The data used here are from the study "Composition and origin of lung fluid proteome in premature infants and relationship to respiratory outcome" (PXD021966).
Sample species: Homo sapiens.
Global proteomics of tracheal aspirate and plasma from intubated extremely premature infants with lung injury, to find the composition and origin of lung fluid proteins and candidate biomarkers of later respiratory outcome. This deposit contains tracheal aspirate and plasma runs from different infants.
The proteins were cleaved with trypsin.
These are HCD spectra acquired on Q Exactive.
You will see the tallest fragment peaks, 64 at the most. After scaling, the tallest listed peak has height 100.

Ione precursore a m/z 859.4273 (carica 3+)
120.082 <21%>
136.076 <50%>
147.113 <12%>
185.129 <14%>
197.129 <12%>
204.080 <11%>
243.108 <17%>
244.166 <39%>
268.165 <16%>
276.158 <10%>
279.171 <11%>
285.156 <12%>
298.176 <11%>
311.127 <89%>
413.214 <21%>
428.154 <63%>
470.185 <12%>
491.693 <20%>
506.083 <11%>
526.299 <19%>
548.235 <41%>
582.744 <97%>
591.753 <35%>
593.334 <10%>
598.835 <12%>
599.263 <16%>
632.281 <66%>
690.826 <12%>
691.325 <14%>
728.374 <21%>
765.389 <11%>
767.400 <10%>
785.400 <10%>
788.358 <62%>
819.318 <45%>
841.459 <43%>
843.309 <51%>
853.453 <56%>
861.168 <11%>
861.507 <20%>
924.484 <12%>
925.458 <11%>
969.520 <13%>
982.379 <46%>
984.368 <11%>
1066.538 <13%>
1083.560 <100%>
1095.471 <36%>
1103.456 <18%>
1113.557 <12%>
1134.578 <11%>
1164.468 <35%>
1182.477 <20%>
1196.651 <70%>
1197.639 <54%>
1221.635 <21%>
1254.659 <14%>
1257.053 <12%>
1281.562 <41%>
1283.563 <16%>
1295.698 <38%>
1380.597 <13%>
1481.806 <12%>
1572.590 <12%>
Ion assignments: Imm-Y 136.08, y1 147.11, int. NQ 243.11, y2 276.16, y3 413.21, b8++ 491.69, y4 526.30, b9++ 548.24, b10-H2O++ 582.74, b10++ 591.75, y10++ 598.84, b11-H2O++ 632.28, b12++ 690.83, b12++ 13C 691.33, y6 728.37, b7 819.32, y7 841.46, y8 969.52, b8 982.38, y9-NH3 1066.54, y9 1083.56, b9 1095.47, b10-H2O 1164.47, b10 1182.48, y10 1196.65, b11 1281.56, y11 1295.70, y13 1481.81
Putative peptide: RM[Oxidation]PCAEDYLSVVLNQLCVLHEK (90%) / RMP[Oxidation]CAEDYLSVVLNQLCVLHEK (10%)
Too few site-determining ions to place the modification firmly.
Modifications: oxidation on M2; Formula: C111H182N30O34S3; Monoisotopic mass: 2575.2597 Da; Bonds covered: 14 of 21; Source protein: Albumin (ALB, P02768); Position in protein: 469-490; Observed mass: 2575.260 Da